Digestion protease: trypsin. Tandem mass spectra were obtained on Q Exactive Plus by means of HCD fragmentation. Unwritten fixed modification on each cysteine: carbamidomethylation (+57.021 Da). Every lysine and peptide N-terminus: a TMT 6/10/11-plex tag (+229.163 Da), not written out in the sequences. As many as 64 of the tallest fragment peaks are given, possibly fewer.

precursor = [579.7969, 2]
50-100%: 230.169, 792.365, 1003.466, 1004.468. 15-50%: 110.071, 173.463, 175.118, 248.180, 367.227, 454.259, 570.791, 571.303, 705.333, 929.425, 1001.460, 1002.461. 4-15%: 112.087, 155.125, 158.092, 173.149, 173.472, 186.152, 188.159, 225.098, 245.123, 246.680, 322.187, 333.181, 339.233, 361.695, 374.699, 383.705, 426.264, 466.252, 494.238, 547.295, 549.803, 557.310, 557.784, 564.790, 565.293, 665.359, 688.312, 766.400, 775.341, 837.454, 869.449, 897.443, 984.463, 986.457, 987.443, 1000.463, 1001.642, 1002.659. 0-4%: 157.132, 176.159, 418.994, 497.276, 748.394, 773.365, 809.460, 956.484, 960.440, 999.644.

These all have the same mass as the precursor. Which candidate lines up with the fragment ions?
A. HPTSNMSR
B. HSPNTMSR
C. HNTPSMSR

B, that is, HSPNTMSR. Number of matched b and y ions: 7 for A, 11 for B and 7 for C.

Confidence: 99%
Peak annotations: 175.118 y1, 494.238 y4, 705.333 y6, 792.365 y7, 367.227 b1, 454.259 b2, 665.359 b4, 333.181 b4^2+, 766.400 b5, 383.705 b5^2+, 897.443 b6, 158.092 y1-17, 245.123 y2-17, 688.312 y6-17, 775.341 y7-17, 748.394 b5-18, 374.699 b5-18^2+, 339.233 a1, 426.264 a2, 869.449 a6, 570.791 prec-18^2+, 110.071 immonium H, 112.087 immonium R-17, 230.169 cleaved tag